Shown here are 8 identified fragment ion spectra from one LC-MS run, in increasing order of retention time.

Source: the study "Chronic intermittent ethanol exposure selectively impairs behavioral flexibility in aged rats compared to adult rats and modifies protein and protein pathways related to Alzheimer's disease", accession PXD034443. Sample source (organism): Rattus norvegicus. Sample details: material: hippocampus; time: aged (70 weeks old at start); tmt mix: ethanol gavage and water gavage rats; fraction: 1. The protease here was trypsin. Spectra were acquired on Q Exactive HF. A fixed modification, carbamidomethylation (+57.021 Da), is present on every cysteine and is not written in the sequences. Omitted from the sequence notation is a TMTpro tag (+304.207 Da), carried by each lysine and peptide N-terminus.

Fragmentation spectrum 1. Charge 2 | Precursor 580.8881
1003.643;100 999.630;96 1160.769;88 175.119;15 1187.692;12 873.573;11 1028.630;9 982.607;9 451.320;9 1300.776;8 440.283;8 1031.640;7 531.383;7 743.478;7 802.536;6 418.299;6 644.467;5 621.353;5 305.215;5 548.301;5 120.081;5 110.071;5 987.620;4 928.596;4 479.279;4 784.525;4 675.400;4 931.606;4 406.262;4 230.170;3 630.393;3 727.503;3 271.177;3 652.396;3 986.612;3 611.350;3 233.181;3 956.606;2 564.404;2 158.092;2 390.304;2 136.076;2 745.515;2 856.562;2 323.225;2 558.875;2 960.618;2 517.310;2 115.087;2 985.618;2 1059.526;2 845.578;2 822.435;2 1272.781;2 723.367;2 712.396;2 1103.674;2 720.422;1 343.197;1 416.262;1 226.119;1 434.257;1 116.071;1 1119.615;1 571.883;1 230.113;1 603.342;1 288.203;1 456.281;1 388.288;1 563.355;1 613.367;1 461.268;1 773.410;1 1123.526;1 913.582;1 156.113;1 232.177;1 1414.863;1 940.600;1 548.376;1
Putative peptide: LLLTGAIR, 99%
Modified residues: only the fixed ones | Precursor neutral mass: 1159.762 Da | Order taken from the database: none
Marked peaks: 158.09: y(1)-NH3+ | 175.12: y(1)+ | 271.18: y(2)-NH3+ | 288.20: y(2)+ | 305.22: whole tag | 390.30: a(1)+ | 416.26: y(4)+ | 418.30: b(1)+ | 517.31: y(5)+ | 531.38: b(2)+ | 571.88: p-H2O++ | 613.37: y(6)-NH3+ | 630.39: y(6)+ | 644.47: b(3)+ | 727.50: b(4)-H2O+ | 743.48: y(7)+ | 745.52: b(4)+ | 784.53: b(5)-H2O+ | 802.54: b(5)+ | 845.58: a(6)+ | 873.57: b(6)+ | 1160.77: p+

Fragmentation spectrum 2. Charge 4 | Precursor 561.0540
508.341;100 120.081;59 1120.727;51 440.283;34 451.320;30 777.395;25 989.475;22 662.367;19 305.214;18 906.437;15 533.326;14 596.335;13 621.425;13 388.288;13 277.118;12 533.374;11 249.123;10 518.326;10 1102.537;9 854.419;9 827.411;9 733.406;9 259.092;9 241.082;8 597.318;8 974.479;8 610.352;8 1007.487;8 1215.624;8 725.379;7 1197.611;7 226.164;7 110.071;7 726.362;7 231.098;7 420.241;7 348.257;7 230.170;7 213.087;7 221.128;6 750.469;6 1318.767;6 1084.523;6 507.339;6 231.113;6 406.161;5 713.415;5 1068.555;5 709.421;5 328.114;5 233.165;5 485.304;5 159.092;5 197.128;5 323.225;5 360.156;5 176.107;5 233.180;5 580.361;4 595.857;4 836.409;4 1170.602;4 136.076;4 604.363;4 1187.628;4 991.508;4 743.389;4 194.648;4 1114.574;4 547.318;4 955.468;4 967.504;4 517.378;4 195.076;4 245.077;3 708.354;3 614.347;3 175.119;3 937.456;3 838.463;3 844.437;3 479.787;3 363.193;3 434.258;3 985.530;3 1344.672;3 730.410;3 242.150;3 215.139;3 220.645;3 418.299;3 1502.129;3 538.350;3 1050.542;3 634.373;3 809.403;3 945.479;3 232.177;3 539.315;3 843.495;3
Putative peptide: FTEEYQLFEELGK, 99%
Modified residues: only the fixed ones | Precursor neutral mass: 2240.187 Da | Order taken from the database: F1-Y5, F8-E9
Marked peaks: 120.08: imm. F | 136.08: imm. Y | 226.16: y(1)++ | 305.21: whole tag | 406.16: internal-FEE | 451.32: y(1)+ | 508.34: y(2)+ | 621.43: y(3)+ | 750.47: y(4)+ | 974.48: b(5)+ | 1084.52: b(6)-H2O+ | 1102.54: b(6)+ | 1187.63: a(7)+ | 1197.61: b(7)-H2O+ | 1215.62: b(7)+ | 1344.67: b(8)-H2O+

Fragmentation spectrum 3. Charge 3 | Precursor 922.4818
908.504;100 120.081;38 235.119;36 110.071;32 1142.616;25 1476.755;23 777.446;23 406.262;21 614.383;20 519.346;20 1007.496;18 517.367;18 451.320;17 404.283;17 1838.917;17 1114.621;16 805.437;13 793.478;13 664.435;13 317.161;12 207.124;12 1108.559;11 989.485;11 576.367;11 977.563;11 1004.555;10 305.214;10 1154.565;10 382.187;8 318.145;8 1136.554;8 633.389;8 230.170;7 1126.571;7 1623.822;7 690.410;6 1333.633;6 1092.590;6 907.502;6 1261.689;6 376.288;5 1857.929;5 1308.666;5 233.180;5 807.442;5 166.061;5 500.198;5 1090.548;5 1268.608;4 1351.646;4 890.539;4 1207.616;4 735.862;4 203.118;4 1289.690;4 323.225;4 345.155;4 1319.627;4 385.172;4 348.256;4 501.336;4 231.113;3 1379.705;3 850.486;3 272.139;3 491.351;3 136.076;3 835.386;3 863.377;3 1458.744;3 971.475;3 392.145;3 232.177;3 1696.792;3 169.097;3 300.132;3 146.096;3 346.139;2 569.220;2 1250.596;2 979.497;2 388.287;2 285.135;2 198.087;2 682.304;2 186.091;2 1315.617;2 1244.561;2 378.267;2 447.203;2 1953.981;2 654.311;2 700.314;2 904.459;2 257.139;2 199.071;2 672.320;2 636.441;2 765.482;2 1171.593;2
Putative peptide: VLFEDPHFPATDDSLYYK, 99%
Modified residues: only the fixed ones | Precursor neutral mass: 2764.424 Da | Order taken from the database: P6-H7
Marked peaks: 110.07: imm. H | 120.08: imm. F | 136.08: imm. Y | 169.10: internal-PA | 207.12: internal-PH-CO | 235.12: internal-PH | 257.14: internal-HF-CO | 285.14: internal-HF | 305.21: whole tag | 376.29: a(1)+ | 382.19: internal-PHF | 385.17: internal-PATD | 392.15: internal-FED | 404.28: b(1)+ | 451.32: y(1)+ | 500.20: internal-PATDD | 517.37: b(2)+ | 614.38: y(2)+ | 636.44: a(3)+ | 664.44: b(3)+ | 765.48: a(4)+ | 777.45: y(3)+ | 793.48: b(4)+ | 890.54: y(4)+ | 908.50: b(5)+ | 977.56: y(5)+ | 1092.59: y(6)+ | 1114.62: a(7)+ | 1142.62: b(7)+ | 1207.62: y(7)+ | 1261.69: a(8)+ | 1289.69: b(8)+ | 1308.67: y(8)+ | 1379.71: y(9)+ | 1458.74: y(10)-H2O+ | 1476.76: y(10)+ | 1623.82: y(11)+ | 1857.93: y(13)+

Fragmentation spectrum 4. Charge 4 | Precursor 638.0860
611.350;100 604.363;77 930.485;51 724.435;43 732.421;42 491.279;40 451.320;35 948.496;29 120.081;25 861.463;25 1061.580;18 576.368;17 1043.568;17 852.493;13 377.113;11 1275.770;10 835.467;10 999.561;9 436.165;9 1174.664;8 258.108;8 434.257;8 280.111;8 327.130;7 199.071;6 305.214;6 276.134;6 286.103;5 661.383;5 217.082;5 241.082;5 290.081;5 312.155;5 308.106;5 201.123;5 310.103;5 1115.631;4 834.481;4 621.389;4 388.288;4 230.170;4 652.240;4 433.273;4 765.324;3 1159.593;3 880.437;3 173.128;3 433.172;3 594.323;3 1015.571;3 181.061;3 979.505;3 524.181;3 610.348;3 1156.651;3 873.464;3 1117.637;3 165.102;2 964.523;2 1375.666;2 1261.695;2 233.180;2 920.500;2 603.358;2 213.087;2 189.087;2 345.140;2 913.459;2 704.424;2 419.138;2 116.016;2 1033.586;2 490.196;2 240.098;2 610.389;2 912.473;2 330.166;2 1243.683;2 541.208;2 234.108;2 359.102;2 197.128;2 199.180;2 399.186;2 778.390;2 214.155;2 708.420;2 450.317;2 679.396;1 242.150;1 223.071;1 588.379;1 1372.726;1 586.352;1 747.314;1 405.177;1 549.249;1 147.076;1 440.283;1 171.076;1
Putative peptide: EGIQESLISECFQICK, 99%
Modified residues: only the fixed ones | Precursor neutral mass: 2548.315 Da | Order taken from the database: none
Marked peaks: 120.08: imm. F | 173.13: internal-SL-CO | 189.09: internal-ES-CO | 199.07: internal-ES-H2O | 201.12: internal-SL | 214.16: internal-IQ-CO | 217.08: internal-ES | 240.10: internal-QE-H2O | 242.15: internal-IQ | 258.11: internal-QE | 276.13: internal-FQ | 280.11: internal-CF-CO | 290.08: internal-EC | 305.21: whole tag | 308.11: internal-CF | 312.16: internal-ESL-H2O | 327.13: internal-QES-H2O | 330.17: internal-ESL | 345.14: internal-QES | 359.10: internal-SEC-H2O | 377.11: internal-SEC | 434.26: b(1)+ | 436.17: internal-CFQ | 451.32: y(1)+ | 490.20: internal-ISEC | 491.28: b(2)+ | 524.18: internal-SECF | 549.25: internal-CFQI | 576.37: a(3)+ | 586.35: b(3)-H2O+ | 594.32: y(2)-NH3+ | 604.36: b(3)+ | 611.35: y(2)+ | 704.42: a(4)+ | 724.44: y(3)+ | 732.42: b(4)+ | 834.48: y(4)-H2O+ | 835.47: y(4)-NH3+ | 852.49: y(4)+ | 861.46: b(5)+ | 920.50: a(6)+ | 930.49: b(6)-H2O+ | 948.50: b(6)+ | 999.56: y(5)+ | 1033.59: a(7)+ | 1043.57: b(7)-H2O+ | 1061.58: b(7)+ | 1156.65: b(8)-H2O+ | 1159.59: y(6)+ | 1174.66: b(8)+ | 1243.68: b(9)-H2O+ | 1261.70: b(9)+ | 1372.73: b(10)-H2O+ | 1375.67: y(8)+

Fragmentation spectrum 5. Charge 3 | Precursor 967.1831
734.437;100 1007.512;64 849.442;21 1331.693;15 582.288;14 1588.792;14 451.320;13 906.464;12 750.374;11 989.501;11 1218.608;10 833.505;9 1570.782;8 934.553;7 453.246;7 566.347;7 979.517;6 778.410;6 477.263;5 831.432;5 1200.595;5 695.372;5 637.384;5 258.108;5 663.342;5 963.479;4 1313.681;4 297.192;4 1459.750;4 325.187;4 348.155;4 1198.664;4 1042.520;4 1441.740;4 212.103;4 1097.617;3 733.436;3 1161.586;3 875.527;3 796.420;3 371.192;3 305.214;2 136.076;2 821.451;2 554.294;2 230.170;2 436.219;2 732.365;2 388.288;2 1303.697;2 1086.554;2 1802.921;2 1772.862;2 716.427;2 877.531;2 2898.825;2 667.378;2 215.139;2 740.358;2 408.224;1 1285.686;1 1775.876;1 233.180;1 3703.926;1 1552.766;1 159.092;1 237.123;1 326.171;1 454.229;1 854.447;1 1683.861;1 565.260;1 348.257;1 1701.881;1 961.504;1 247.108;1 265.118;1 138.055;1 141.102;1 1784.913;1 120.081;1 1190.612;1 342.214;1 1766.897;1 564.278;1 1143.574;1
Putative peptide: GDWSVGTPGGIQEITYTVPADK, 99%
Modified residues: only the fixed ones | Precursor neutral mass: 2898.527 Da | Order taken from the database: G1-D2, P8-G9
Marked peaks: 136.08: imm. Y | 159.09: imm. W | 212.10: internal-PGG | 215.14: internal-IT | 237.12: internal-TY-CO | 247.11: internal-TY-H2O | 258.11: internal-QE | 265.12: internal-TY | 305.21: whole tag | 325.19: internal-PGGI | 371.19: internal-IQE | 451.32: y(1)+ | 453.25: internal-PGGIQ | 477.26: b(2)+ | 566.35: y(2)+ | 582.29: internal-PGGIQE | 637.38: y(3)+ | 663.34: b(3)+ | 716.43: y(4)-H2O+ | 732.37: b(4)-H2O+ | 734.44: y(4)+ | 750.37: b(4)+ | 821.45: a(5)+ | 831.43: b(5)-H2O+ | 833.51: y(5)+ | 849.44: b(5)+ | 906.46: b(6)+ | 934.55: y(6)+ | 961.50: p-NH3+++ | 979.52: a(7)+ | 989.50: b(7)-H2O+ | 1007.51: b(7)+ | 1086.55: b(8)-H2O+ | 1097.62: y(7)+ | 1143.57: b(9)-H2O+ | 1161.59: b(9)+ | 1190.61: a(10)+ | 1198.66: y(8)+ | 1200.60: b(10)-H2O+ | 1218.61: b(10)+ | 1303.70: a(11)+ | 1313.68: b(11)-H2O+ | 1331.69: b(11)+ | 1441.74: b(12)-H2O+ | 1459.75: b(12)+ | 1570.78: b(13)-H2O+ | 1588.79: b(13)+ | 1683.86: b(14)-H2O+ | 1701.88: b(14)+ | 1784.91: b(15)-H2O+ | 1802.92: b(15)+

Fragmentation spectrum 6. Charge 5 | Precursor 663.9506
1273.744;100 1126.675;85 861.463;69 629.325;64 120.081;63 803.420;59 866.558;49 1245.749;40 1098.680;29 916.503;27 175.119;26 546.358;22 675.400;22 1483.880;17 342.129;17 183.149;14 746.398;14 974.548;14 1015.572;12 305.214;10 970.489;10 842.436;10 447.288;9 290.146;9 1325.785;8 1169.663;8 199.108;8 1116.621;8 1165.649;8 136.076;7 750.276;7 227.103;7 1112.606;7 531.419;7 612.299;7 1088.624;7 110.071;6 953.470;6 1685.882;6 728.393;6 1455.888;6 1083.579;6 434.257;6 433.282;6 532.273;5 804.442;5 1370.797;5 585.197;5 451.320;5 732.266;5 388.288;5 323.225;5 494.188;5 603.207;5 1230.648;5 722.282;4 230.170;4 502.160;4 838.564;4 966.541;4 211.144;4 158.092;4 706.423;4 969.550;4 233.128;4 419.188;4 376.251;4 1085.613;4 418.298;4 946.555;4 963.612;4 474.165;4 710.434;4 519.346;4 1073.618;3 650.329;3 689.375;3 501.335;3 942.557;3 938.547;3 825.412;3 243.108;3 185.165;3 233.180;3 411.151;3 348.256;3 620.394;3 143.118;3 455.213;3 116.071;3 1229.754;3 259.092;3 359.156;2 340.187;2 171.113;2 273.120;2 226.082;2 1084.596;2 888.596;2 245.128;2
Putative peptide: EKPYFPIPEDCTFIQNVPLEDR, 99%
Modified residues: only the fixed ones | Precursor neutral mass: 3314.717 Da | Order taken from the database: P8-T12
Marked peaks: 120.08: imm. F | 136.08: imm. Y | 158.09: y(1)-NH3+ | 175.12: y(1)+ | 183.15: internal-PI-CO | 199.11: internal-PE-CO | 211.14: internal-PI | 227.10: internal-PE | 243.11: internal-QN | 245.13: internal-FP | 273.12: y(2)-NH3+ | 290.15: y(2)+ | 305.21: whole tag | 340.19: internal-IPE | 342.13: internal-PED | 419.19: y(3)+ | 434.26: b(1)+ | 455.21: internal-IPED | 502.16: internal-PEDC | 532.27: y(4)+ | 603.21: internal-PEDCT | 612.30: y(5)-NH3+ | 629.33: y(5)+ | 728.39: y(6)+ | 750.28: internal-PEDCTF | 825.41: y(7)-NH3+ | 838.56: a(2)+ | 842.44: y(7)+ | 866.56: b(2)+ | 953.47: y(8)-NH3+ | 963.61: b(3)+ | 970.49: y(8)+ | 1083.58: y(9)+ | 1098.68: a(4)+ | 1126.68: b(4)+ | 1230.65: y(10)+ | 1245.75: a(5)+ | 1273.74: b(5)+ | 1370.80: b(6)+ | 1455.89: a(7)+ | 1483.88: b(7)+

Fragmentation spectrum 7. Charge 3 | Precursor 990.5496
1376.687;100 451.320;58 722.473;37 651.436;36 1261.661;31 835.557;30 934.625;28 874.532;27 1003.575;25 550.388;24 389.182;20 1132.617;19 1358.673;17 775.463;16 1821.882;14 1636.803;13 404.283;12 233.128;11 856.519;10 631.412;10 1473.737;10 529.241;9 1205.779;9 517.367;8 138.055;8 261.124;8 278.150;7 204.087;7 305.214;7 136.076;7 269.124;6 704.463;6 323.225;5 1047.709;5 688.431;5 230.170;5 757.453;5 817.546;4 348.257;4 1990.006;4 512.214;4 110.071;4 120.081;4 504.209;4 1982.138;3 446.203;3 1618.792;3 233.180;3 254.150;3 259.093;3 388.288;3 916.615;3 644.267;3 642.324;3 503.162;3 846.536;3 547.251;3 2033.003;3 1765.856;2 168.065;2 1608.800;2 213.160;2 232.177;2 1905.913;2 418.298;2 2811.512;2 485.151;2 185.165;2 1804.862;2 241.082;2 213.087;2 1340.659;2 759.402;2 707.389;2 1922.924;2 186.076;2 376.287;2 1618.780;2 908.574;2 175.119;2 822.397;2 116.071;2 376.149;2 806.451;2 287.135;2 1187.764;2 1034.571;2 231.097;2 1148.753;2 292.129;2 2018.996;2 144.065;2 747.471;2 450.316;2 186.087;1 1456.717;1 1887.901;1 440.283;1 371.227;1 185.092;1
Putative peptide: VLNGSVEEEDPYQGTIVLATVK, 99%
Modified residues: only the fixed ones | Precursor neutral mass: 2968.627 Da | Order taken from the database: none
Marked peaks: 136.08: imm. Y | 185.09: internal-DP-CO | 185.17: internal-IV-CO | 186.09: internal-QG | 213.09: internal-DP | 213.16: internal-IV | 231.10: internal-EE-CO | 233.13: internal-PY-CO | 241.08: internal-EE-H2O | 259.09: internal-EE | 261.12: internal-PY | 269.12: internal-QGT-H2O | 287.14: internal-QGT | 292.13: internal-YQ | 305.21: whole tag | 371.23: internal-GTIV | 376.15: internal-DPY | 376.29: a(1)+ | 389.18: internal-PYQ | 404.28: b(1)+ | 446.20: internal-PYQG | 451.32: y(1)+ | 503.16: internal-EEED | 504.21: internal-DPYQ | 517.37: b(2)+ | 547.25: internal-PYQGT | 550.39: y(2)+ | 631.41: b(3)+ | 651.44: y(3)+ | 688.43: b(4)+ | 704.46: y(4)-H2O+ | 722.47: y(4)+ | 747.47: a(5)+ | 757.45: b(5)-H2O+ | 775.46: b(5)+ | 817.55: y(5)-H2O+ | 835.56: y(5)+ | 846.54: a(6)+ | 856.52: b(6)-H2O+ | 874.53: b(6)+ | 916.62: y(6)-H2O+ | 934.63: y(6)+ | 1003.58: b(7)+ | 1047.71: y(7)+ | 1132.62: b(8)+ | 1148.75: y(8)+ | 1187.76: y(9)-H2O+ | 1205.78: y(9)+ | 1261.66: b(9)+ | 1358.67: b(10)-H2O+ | 1376.69: b(10)+ | 1456.72: b(11)-NH3+ | 1473.74: b(11)+ | 1608.80: a(12)+ | 1618.79: b(12)-H2O+ | 1636.80: b(12)+ | 1804.86: b(14)-NH3+ | 1821.88: b(14)+ | 1905.91: b(15)-NH3+ | 1922.92: b(15)+ | 2019.00: b(16)-NH3+

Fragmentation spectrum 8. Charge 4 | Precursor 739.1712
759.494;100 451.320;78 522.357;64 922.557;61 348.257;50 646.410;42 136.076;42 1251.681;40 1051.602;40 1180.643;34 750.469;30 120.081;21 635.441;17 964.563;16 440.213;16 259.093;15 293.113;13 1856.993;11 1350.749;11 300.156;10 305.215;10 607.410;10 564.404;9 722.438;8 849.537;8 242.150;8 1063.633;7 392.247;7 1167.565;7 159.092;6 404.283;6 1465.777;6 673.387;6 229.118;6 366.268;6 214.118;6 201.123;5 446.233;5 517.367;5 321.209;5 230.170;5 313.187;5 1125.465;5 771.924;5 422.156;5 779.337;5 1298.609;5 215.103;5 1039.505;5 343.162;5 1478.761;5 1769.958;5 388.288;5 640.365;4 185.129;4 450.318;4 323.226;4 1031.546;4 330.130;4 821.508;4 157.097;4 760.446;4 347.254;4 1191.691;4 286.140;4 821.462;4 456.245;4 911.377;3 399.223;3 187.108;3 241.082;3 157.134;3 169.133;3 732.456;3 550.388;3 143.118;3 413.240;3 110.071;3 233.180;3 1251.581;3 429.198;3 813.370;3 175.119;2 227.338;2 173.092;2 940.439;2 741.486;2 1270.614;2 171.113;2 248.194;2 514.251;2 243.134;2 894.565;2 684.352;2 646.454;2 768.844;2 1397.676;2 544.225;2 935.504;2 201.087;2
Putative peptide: VLELYEEAVDLALQVDVDLAK, 99%
Modified residues: only the fixed ones | Precursor neutral mass: 2952.656 Da | Order taken from the database: L11-L13
Marked peaks: 136.08: imm. Y | 143.12: internal-AV-CO | 157.13: internal-LA-CO | 171.11: internal-AV | 173.09: internal-EA-CO | 185.13: internal-LA | 187.11: internal-VD-CO | 201.09: internal-EA | 201.12: internal-DL-CO | 215.10: internal-VD | 229.12: internal-DL | 241.08: internal-EE-H2O | 242.15: internal-LQ | 243.13: internal-LE | 259.09: internal-EE | 286.14: internal-AVD | 293.11: internal-YE | 300.16: internal-EAV | 305.22: whole tag | 313.19: internal-ALQ | 330.13: internal-EEA | 343.16: internal-QVD | 399.22: internal-AVDL | 404.28: b(1)+ | 413.24: internal-DLAL | 422.16: internal-YEE | 429.20: internal-EEAV | 451.32: y(1)+ | 456.25: internal-LQVD | 517.37: b(2)+ | 522.36: y(2)+ | 635.44: y(3)+ | 646.41: b(3)+ | 732.46: y(4)-H2O+ | 741.49: b(4)-H2O+ | 750.47: y(4)+ | 759.49: b(4)+ | 849.54: y(5)+ | 894.57: a(5)+ | 922.56: b(5)+ | 964.56: y(6)+ | 1051.60: b(6)+ | 1063.63: y(7)+ | 1180.64: b(7)+ | 1191.69: y(8)+ | 1251.68: b(8)+ | 1350.75: b(9)+ | 1465.78: b(10)+